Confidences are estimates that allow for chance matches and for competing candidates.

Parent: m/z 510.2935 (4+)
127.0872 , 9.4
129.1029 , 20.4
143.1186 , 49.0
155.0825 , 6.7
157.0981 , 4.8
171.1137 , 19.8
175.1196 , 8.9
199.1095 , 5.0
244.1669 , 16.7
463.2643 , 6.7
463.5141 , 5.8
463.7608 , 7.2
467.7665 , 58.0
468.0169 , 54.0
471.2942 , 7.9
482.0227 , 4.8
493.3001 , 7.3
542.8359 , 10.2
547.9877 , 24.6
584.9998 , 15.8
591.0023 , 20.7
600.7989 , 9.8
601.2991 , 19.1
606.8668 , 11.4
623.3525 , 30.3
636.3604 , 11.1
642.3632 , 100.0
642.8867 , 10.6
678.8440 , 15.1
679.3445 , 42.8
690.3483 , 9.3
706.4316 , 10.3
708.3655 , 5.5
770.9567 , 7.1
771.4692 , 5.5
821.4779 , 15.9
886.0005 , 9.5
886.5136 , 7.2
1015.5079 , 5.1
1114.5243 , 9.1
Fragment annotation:
175.12	y1 +R
493.30	y8^2
542.84	y9^2 +V
606.87	y10^2 +Q
706.43	y12^2 +KA
471.29	y12^3
770.96	y13^2 +E
821.48	y14^2 +T
547.99	y14^3
886.00	y15^2 +E
591.00	y15^3
623.35	y16^3 +P
467.77	y16^4
642.36	y17^3 +G
482.02	y17^4
171.11	b2 +IG
143.12	a2
127.09	internal GP-28
129.10	internal VG-28
155.08	internal GP
157.10	internal VG
468.02	y16^4+i
Hits:
1. IGPETEKAQVGRVQELKR (99%)
PTMs: none | Chemical formula: C87H152N28O28 | Theoretical neutral mass: 2037.1331 Da | Precursor error: +5.8 ppm | Intensity explained: 70% | Cleavages seen: 10 of 17 | Organism: Acididesulfobacillus acetoxydans | Measured neutral mass: 2037.145 Da | Order not fixed by the main ion series: K7-A8, G11-K17

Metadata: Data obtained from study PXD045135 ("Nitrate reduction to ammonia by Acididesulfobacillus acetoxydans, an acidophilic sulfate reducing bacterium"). Origin (species): Acididesulfobacillus acetoxydans. Conditions of this sample: strain: DSM 29876; material: cells; medium: anoxic basal medium with glycerol and yeast extract; time: mid-exponential phase; treatment: sulfate as electron acceptor (20 mM sulfate). Protease for the digest: trypsin. Instrument = Orbitrap Exploris 480; fragmentation = HCD.